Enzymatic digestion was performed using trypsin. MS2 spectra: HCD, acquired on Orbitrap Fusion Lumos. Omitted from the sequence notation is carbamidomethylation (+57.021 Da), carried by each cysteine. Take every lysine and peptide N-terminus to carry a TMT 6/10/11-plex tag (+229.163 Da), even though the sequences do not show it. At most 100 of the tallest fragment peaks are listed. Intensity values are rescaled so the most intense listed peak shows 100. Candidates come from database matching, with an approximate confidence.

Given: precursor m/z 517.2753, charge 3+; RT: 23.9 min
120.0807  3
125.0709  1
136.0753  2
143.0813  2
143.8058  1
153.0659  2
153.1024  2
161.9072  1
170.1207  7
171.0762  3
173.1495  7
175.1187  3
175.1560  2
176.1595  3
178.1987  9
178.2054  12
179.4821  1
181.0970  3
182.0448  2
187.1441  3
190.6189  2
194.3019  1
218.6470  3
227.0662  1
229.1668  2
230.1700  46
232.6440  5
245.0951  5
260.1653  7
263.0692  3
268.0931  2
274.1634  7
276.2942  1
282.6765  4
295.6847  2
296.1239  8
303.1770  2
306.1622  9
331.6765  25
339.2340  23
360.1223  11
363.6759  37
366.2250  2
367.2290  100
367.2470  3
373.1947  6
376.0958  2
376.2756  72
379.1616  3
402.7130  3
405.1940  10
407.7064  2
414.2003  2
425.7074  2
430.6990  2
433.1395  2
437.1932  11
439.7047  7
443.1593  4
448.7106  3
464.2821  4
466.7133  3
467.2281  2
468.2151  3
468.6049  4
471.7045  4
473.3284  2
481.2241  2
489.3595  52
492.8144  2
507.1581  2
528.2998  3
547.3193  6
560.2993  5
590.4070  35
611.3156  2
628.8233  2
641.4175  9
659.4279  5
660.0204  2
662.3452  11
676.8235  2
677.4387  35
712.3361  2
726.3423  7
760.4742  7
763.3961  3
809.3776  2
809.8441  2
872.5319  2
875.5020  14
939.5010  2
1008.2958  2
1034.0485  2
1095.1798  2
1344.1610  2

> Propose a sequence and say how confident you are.
HPM(+15.99)DM(+15.99)STIK
Certainty: 0.99

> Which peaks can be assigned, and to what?
230.1700 cleaved tag, 232.6440 b2^2, 245.0951 int(PM(+15.99)), 263.0692 int(M(+15.99)D), 306.1622 b3^2, 339.2340 a1, 360.1223 int(PM(+15.99)D), 363.6759 b4^2, 367.2290 b1, 376.2756 y1, 437.1932 b5^2, 464.2821 b2, 471.7045 b6-H2O^2, 489.3595 y2, 507.1581 int(PM(+15.99)DM(+15.99)), 547.3193 b3-CH4SO, 590.4070 y3, 611.3156 b3, 659.4279 y4-H2O, 662.3452 b4-CH4SO, 677.4387 y4, 726.3423 b4, 760.4742 y5-CH4SO, 809.3776 b5-CH4SO, 875.5020 y6-CH4SO, 939.5010 y6